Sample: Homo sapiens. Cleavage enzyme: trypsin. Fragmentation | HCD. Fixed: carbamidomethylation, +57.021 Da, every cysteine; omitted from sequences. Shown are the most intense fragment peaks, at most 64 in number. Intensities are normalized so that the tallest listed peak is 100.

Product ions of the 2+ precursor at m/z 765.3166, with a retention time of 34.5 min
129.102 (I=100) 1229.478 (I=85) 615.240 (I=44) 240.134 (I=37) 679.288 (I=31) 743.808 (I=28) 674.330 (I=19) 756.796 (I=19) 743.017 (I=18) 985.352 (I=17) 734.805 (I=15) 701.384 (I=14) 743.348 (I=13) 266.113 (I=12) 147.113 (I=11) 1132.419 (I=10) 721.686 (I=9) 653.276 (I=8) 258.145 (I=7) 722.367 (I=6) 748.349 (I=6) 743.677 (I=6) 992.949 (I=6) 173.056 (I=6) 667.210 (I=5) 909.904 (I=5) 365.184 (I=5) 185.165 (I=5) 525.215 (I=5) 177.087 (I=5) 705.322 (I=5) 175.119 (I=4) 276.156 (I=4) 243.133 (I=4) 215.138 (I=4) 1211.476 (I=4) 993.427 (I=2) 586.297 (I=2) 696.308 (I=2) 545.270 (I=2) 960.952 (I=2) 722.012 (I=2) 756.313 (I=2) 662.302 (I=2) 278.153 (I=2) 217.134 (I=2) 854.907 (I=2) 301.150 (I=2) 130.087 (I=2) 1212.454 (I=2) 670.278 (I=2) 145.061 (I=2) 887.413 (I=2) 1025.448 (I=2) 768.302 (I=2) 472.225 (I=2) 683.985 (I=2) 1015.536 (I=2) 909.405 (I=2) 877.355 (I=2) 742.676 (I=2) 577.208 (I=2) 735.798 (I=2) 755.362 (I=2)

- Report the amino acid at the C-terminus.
  Lysine, K.

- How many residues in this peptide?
  12 residues long.

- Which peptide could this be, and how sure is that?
  [Carbamyl]-EKPFGCDQCSMK
Reliability: very high, 99%
Lower-ranked matches: none close

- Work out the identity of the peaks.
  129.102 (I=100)[y1-H2O] 1229.478 (I=85)[y10] 615.240 (I=44)[y10^2+] 240.134 (I=37)[unknown] 679.288 (I=31)[y11^2+] 743.808 (I=28)[unknown] 674.330 (I=19)[unknown] 756.796 (I=19)[precursor-NH3^2+] 743.017 (I=18)[unknown] 985.352 (I=17)[y8] 734.805 (I=15)[unknown] 701.384 (I=14)[unknown] 743.348 (I=13)[unknown] 266.113 (I=12)[unknown] 147.113 (I=11)[y1] 1132.419 (I=10)[y9] 721.686 (I=9)[unknown] 653.276 (I=8)[y5] 258.145 (I=7)[unknown] 722.367 (I=6)[unknown] 748.349 (I=6)[unknown] 743.677 (I=6)[unknown] 992.949 (I=6)[unknown] 173.056 (I=6)[b1] 667.210 (I=5)[unknown] 909.904 (I=5)[unknown] 365.184 (I=5)[y3] 185.165 (I=5)[unknown] 525.215 (I=5)[y4] 177.087 (I=5)[unknown] 705.322 (I=5)[unknown] 175.119 (I=4)[unknown] 276.156 (I=4)[unknown] 243.133 (I=4)[unknown] 215.138 (I=4)[unknown] 1211.476 (I=4)[y10-H2O] 993.427 (I=2)[unknown] 586.297 (I=2)[unknown] 696.308 (I=2)[unknown] 545.270 (I=2)[b4] 960.952 (I=2)[unknown] 722.012 (I=2)[unknown] 756.313 (I=2)[precursor-H2O^2+] 662.302 (I=2)[unknown] 278.153 (I=2)[y2] 217.134 (I=2)[unknown] 854.907 (I=2)[unknown] 301.150 (I=2)[b2] 130.087 (I=2)[y1-NH3] 1212.454 (I=2)[y10-NH3] 670.278 (I=2)[y11-H2O^2+] 145.061 (I=2)[a1] 887.413 (I=2)[unknown] 1025.448 (I=2)[unknown] 768.302 (I=2)[y6] 472.225 (I=2)[unknown] 683.985 (I=2)[unknown] 1015.536 (I=2)[unknown] 909.405 (I=2)[unknown] 877.355 (I=2)[b7] 742.676 (I=2)[unknown] 577.208 (I=2)[int PFGCD] 735.798 (I=2)[unknown] 755.362 (I=2)[unknown]